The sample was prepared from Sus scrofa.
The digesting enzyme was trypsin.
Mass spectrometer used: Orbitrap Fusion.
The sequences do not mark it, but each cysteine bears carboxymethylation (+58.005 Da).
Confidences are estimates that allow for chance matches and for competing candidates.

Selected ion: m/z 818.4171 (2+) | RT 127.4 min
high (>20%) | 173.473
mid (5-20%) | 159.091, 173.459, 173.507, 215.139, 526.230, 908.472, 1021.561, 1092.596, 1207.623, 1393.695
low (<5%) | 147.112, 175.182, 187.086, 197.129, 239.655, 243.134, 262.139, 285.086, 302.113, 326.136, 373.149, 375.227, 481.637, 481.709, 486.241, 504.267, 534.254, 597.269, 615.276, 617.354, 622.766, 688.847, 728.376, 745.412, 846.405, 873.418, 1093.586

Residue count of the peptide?
Peptide length = 13 residues.

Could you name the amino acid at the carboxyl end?
Lysine, K.

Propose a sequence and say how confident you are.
{"ELWDALYQLEIDK": "99%"}

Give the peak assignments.
147.112 y1+, 159.091 imm. W, 215.139 a2+, 243.134 b2+, 262.139 y2+, 302.113 WD internal, 373.149 WDA internal, 375.227 y3+, 504.267 y4+, 526.230 b4-H2O+, 534.254 YQLE internal, 597.269 b5-H2O+, 615.276 b5+, 617.354 y5+, 688.847 y11-NH3++, 728.376 y6-NH3+, 745.412 y6+, 873.418 b7-H2O+, 908.472 y7+, 1021.561 y8+, 1092.596 y9+, 1207.623 y10+, 1393.695 y11+

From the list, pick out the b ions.
b2 and b5.

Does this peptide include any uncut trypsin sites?
None were missed.